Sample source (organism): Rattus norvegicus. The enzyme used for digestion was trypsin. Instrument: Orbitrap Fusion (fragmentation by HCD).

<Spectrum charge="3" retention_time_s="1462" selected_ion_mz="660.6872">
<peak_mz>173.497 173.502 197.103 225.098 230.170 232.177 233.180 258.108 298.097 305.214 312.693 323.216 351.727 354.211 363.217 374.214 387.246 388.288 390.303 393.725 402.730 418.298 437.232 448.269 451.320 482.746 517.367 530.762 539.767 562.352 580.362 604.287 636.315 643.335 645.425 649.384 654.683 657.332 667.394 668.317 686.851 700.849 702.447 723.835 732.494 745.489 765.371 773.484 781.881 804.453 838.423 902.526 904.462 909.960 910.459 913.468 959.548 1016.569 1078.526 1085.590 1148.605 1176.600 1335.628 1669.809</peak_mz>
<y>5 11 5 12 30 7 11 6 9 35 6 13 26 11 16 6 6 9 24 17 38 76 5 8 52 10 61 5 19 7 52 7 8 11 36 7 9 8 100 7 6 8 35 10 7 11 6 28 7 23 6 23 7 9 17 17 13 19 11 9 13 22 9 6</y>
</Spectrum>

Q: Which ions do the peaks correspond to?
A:
| m/z | ion |
|---|---|
| 451.320 | y_1 +K(+304.21) |
| 580.362 | y_2 +E |
| 667.394 | y_3 +S |
| 804.453 | y_4 +H |
| 402.730 | y_4²⁺ |
| 482.746 | y_5²⁺ +C(+57.02) |
| 1078.526 | y_7 +GG |
| 539.767 | y_7²⁺ |
| 604.287 | y_8²⁺ +E |
| 1335.628 | y_10 +GA |
| 668.317 | y_10²⁺ |
| 781.881 | y_12²⁺ +VQ |
| 418.298 | b_1 +(+304.21)-L |
| 517.367 | b_2 +V |
| 645.425 | b_3 +Q |
| 702.447 | b_4 +G |
| 773.484 | b_5 +A |
| 902.526 | b_6 +E |
| 959.548 | b_7 +G |
| 1016.569 | b_8 +G |
| 1176.600 | b_9 +C(+57.02) |
| 657.332 | b_10²⁺ +H |
| 700.849 | b_11²⁺ +S |
| 765.371 | b_12²⁺ +E |
| 562.352 | y_2-H2O |
| 649.384 | y_3-H2O |
| 393.725 | y_4-H2O²⁺ |
| 530.762 | y_7-H2O²⁺ |
| 723.835 | y_11-NH3²⁺ |
| 390.303 | a_1 |
| 745.489 | a_5 |
| 1148.605 | a_9 |
| 654.683 | p-H2O³⁺ |
| 197.103 | int HS-CO |
| 225.098 | int HS |
| 258.108 | int GAE |
| 298.097 | int C(+57.02)H |
| 305.214 | whole tag |

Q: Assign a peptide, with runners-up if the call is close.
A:
1) (+304.21)-LVQGAEGGC(+57.02)HSEK(+304.21): high, 99%

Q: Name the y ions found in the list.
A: y1, y2, y3, y4, y5, y7, y8, y10 and y12.

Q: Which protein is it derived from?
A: HID1 domain containing (Hid1, D4A0C3), residues 77 to 89; it is shared, with other genes numbering 1.

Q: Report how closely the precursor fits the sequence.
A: With a calculated m/z of 660.6870, the error comes to +0.3 ppm.